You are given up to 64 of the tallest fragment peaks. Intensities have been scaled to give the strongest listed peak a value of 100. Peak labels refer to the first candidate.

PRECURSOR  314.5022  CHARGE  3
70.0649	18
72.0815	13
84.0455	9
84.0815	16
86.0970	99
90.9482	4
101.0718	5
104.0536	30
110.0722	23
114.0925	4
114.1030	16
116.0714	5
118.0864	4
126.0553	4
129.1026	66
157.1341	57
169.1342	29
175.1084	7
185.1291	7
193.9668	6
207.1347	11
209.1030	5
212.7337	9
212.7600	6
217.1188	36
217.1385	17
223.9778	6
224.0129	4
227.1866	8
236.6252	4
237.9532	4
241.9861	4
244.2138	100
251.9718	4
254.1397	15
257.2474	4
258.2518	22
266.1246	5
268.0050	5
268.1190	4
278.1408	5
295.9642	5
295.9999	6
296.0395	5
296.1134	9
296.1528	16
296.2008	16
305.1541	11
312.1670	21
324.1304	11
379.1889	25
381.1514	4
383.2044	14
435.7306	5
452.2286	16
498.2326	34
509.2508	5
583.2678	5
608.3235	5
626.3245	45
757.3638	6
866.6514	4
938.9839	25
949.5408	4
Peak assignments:
118.0864 y1
175.1084 y2
312.1670 y3
383.2044 y4
498.2326 y5
626.3245 y6
757.3638 y7
379.1889 y7(2+)
435.7306 y8(2+)
185.1291 b2
305.1541 y6-17(2+)
157.1341 a2
209.1030 AH internal
266.1246 AHG internal
324.1304 DAH internal
381.1514 DAHG internal
452.2286 KDAH internal
72.0815 Imm-V
84.0815 Imm-K-17
86.0970 Imm-L/I
104.0536 Imm-M
110.0722 Imm-H
ID: ALMKDAHGV
Est. probability: 99%
Mods: none; Chemical formula: C40H68N12O12S; Calculated monoisotopic mass: 940.4800 Da; Error: +5.0 ppm; Bond coverage: 8 of 8; Protein match: Intraflagellar transport protein 22 homolog (IFT22, Q9H7X7); Position in protein: 76-84; Protein's organism: Homo sapiens; Precursor neutral mass: 940.485 Da

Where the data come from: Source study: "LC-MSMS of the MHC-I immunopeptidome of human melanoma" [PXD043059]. The sample originates from Homo sapiens. Recorded for this sample: extract: MHC class I immunoprecipitated peptides. Prep note: protease digestion skipped. Acquisition was done on orbitrap.